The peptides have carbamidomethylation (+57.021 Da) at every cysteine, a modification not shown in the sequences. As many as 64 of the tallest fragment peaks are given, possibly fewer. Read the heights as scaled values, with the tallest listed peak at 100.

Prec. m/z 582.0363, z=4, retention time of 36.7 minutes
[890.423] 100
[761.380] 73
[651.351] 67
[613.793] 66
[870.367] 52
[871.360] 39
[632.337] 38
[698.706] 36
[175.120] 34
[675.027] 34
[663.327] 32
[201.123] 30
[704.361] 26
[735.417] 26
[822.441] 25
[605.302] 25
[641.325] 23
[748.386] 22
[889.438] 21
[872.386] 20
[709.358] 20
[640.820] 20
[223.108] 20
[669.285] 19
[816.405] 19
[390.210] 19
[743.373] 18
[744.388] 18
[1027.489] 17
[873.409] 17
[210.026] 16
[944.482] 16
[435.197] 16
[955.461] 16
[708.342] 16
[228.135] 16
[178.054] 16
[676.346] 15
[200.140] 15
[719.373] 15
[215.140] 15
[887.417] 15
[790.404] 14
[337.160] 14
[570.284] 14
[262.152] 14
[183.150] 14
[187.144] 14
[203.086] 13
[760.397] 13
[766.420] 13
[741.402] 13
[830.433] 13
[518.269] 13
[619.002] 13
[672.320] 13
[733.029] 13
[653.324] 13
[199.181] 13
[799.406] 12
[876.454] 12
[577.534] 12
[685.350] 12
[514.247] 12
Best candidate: QSAERNSNLVGAAHEELQ(deam)QSR
Reliability: 60%
Other possibilities: QSAERNSNLVGAAHEELQQ(deam)SR (prob. 5%)
The doubt is over which residue is modified.
Ion assignments under the best match: [(175.120, "y1"), (262.152, "y2"), (390.210, "y3"), (632.337, "y5"), (761.380, "y6"), (890.423, "y7"), (1027.489, "y8"), (514.247, "y8(2+)"), (613.793, "y11(2+)"), (663.327, "y12(2+)"), (518.269, "y14(3+)"), (733.029, "y20(3+)"), (743.373, "y6-H2O"), (870.367, "b8-NH3"), (435.197, "b8-H2O(2+)"), (605.302, "b12-H2O(2+)"), (640.820, "b13-H2O(2+)"), (709.358, "b14-H2O(2+)"), (577.534, "precursor-H2O(4+)"), (200.140, "internal NL-CO"), (228.135, "internal NL"), (337.160, "internal GAAH"), (641.325, "b13-H2O(2+) M+1")]

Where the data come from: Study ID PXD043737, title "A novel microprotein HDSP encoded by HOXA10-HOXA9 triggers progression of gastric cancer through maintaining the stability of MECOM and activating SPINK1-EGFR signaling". Species: Homo sapiens. The study asks whether the long noncoding RNA HOXA10-HOXA9 encodes a microprotein (HDSP) and how it drives gastric cancer. Mass spectrometry was used to confirm the endogenous HDSP peptide from gel bands of gastric cancer cells or specimens, to find proteins that bind HDSP or MECOM by Flag pull-down, and to find HLA-bound HDSP peptides. Digested with trypsin. Mass spectrometer Q Exactive HF, fragmentation HCD.